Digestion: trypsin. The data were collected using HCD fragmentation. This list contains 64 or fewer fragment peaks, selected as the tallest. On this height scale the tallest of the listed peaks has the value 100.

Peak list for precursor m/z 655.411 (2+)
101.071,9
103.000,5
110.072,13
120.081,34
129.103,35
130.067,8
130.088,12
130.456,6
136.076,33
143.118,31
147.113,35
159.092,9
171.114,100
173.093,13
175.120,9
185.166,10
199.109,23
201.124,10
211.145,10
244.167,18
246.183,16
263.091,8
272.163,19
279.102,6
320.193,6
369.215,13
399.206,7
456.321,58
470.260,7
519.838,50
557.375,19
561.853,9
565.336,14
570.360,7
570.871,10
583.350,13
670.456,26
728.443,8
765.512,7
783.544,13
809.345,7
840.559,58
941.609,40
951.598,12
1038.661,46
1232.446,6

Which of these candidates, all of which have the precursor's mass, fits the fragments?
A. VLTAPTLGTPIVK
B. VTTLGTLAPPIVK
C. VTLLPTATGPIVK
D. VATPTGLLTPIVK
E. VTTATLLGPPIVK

Pick D, VATPTGLLTPIVK. Number of matched b and y ions: 5 for A, 4 for B, 4 for C, 15 for D and 4 for E.

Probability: 99%
Peak identities: 129.103 = y(1)-H2O, 130.088 = y(1)-NH3, 143.118 = a(2), 147.113 = y(1), 171.114 = b(2), 173.093 = int(AT), 199.109 = int(TP), 211.145 = int(PI), 244.167 = a(3), 246.183 = y(2), 272.163 = b(3), 369.215 = b(4), 456.321 = y(4), 470.260 = b(5), 519.838 = y(10) 2+, 557.375 = y(5), 561.853 = y(11)-NH3 2+, 570.360 = y(11) 2+, 583.350 = int(PTGLLT), 670.456 = y(6), 783.544 = y(7), 840.559 = y(8), 941.609 = y(9), 1038.661 = y(10)